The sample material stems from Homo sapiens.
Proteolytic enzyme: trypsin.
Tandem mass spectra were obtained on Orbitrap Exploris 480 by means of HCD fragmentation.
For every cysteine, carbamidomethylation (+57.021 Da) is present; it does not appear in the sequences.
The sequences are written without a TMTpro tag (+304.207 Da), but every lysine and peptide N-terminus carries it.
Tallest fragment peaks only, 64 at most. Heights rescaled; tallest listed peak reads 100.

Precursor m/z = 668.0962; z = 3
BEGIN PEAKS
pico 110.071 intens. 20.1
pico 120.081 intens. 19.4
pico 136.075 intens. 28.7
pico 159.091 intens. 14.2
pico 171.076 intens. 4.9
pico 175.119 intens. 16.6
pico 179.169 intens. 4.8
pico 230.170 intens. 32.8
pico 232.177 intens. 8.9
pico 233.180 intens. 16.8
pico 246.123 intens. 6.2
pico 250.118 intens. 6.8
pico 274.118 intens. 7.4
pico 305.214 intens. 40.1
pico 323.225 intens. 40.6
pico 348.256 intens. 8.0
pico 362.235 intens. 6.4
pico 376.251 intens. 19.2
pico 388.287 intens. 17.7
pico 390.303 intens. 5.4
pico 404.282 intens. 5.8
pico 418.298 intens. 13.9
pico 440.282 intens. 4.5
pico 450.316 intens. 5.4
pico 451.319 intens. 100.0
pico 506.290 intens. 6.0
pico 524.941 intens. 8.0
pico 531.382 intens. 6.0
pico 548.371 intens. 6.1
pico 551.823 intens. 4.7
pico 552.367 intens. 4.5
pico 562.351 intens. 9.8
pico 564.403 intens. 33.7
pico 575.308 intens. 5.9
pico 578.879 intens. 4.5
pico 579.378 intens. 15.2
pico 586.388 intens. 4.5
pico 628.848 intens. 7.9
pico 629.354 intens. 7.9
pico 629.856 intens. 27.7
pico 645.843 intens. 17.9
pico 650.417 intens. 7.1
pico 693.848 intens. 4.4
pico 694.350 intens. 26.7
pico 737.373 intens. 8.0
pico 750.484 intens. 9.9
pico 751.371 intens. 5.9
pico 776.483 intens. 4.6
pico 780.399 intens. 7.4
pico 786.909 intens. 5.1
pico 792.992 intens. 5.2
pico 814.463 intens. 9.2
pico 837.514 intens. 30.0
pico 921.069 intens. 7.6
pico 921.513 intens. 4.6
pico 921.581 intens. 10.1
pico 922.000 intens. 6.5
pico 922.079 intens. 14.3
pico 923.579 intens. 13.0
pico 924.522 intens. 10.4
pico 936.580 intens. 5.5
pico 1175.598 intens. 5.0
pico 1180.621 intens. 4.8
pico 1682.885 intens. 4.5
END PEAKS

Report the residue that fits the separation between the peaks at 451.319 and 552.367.
That is a gap of 101.048, so it matches threonine (T) (residue mass 101.048).

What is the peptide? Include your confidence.
IITVDKTATK - very likely

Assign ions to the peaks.
305.21,intact tag
390.30,a1
418.30,b1
451.32,y1
531.38,b2
552.37,y2
578.88,y5(2+)
776.48,b9(2+)
792.99,y9(2+)

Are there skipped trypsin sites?
1, namely after K6.

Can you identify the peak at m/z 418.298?
m/z 418.298 is identified as b1, representing the first residue (I), charge 1+.

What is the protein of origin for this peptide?
Spectrin alpha chain, erythrocytic 1 (SPTA1, P02549), residues 532 to 541.

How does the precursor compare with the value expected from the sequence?
We calculate m/z 668.0958, so the error is +0.6 ppm.